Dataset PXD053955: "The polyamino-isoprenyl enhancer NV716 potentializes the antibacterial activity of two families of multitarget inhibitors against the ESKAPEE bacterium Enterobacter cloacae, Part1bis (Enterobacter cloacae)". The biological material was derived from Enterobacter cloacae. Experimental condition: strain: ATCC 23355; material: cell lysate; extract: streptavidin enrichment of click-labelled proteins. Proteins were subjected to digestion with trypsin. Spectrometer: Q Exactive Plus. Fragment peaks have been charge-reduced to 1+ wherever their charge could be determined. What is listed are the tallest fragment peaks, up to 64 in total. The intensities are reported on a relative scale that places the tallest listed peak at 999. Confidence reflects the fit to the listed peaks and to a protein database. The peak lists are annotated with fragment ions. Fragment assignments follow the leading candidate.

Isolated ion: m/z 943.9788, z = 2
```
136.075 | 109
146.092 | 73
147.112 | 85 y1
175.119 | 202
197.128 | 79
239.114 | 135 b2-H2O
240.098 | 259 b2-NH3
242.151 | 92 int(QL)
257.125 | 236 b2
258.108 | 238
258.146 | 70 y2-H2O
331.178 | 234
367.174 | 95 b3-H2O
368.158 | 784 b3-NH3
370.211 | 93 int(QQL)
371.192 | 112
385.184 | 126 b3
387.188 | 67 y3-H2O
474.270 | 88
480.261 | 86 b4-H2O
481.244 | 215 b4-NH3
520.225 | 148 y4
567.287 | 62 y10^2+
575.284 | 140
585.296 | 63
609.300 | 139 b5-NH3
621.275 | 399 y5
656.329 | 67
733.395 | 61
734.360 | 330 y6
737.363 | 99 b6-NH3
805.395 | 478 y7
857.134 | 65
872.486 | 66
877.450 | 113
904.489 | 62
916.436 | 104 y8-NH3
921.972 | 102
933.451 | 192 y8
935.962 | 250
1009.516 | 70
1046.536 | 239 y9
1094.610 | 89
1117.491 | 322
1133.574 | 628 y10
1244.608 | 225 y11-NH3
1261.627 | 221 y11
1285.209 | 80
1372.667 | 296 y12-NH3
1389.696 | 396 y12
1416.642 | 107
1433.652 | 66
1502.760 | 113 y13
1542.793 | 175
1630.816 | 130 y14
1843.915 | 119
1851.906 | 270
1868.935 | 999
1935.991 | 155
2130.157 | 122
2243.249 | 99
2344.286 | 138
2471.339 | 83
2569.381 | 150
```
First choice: QQQLQQSLQALTDEEK, probability 99%
Modifications: none; Calculated mass: 1885.9381 Da; Backbone bonds with an ion: 12 of 15